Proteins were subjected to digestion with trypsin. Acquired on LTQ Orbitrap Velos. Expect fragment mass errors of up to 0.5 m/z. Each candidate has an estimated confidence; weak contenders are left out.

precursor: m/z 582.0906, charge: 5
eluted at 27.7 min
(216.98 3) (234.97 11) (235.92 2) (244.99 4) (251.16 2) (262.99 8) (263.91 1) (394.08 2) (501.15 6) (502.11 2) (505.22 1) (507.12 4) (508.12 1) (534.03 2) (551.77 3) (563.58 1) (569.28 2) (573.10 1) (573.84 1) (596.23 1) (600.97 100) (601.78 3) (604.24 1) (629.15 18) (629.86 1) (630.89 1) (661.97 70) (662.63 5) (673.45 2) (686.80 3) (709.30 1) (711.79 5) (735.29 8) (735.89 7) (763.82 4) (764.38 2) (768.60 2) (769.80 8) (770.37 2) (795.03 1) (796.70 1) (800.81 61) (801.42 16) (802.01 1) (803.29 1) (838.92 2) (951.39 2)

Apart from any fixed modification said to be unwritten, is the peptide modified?
No, none to report.

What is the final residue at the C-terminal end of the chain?
K (lysine).

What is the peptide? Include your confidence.
YVMLPVADQDQCIRHYEGSTVPEKK
Probability correct: 99%
Alternatives: none

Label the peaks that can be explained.
234.97: a2, 244.99: b2-H2O, 262.99: b2, 394.08: b3, 501.15: y4, 502.11: y4 iso1, 507.12: b4, 508.12: b4 iso1, 711.79: y18+++, 735.29: y19+++, 768.60: y20+++, 769.80: b20+++, 800.81: y21+++

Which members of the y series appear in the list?
y4, y18, y19, y20 and y21.

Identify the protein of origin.
Haptoglobin (HP, P00738), residues 298 to 322.